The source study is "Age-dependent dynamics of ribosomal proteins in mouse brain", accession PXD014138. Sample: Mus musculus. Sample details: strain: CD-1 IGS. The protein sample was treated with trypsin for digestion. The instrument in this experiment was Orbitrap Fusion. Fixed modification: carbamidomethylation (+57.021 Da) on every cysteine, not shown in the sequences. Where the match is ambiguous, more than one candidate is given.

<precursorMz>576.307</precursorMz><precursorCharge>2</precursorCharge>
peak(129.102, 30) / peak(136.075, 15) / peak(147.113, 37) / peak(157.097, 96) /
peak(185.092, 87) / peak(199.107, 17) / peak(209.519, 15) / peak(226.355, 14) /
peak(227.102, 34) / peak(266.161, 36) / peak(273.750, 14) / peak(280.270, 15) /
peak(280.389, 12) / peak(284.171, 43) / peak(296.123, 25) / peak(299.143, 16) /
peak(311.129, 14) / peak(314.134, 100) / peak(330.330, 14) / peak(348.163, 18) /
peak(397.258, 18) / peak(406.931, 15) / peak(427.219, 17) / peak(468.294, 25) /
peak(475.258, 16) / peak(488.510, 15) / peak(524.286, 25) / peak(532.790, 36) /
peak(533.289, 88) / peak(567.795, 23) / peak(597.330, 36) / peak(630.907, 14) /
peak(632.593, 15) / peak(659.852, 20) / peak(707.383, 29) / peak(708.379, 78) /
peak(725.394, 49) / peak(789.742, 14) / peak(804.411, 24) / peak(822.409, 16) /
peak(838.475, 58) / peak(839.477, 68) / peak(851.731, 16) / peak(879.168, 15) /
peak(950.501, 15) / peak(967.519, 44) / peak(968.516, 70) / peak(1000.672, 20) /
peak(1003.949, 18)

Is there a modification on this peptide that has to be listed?
No, nothing to report.

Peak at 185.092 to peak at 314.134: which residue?
For a gap of 129.042, the match is glutamate (E), with residue mass 129.043.

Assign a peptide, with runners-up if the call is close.
SPEIQEALHK (very strong)

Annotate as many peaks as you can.
y1-H2O (129.102), y1 (147.113), a2 (157.097), b2 (185.092), int(PE-CO) (199.107), int(PE) (227.102), y2-H2O (266.161), y2 (284.171), b3-H2O (296.123), b3 (314.134), y3 (397.258), b4 (427.219), y4 (468.294), y8-H2O++ (475.258), y9++ (532.790), prec-NH3++ (567.795), y5 (597.330), y6-H2O (707.383), y6 (725.394), y7 (838.475), y8-NH3 (950.501), y8 (967.519)

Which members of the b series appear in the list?
b2, b3 and b4.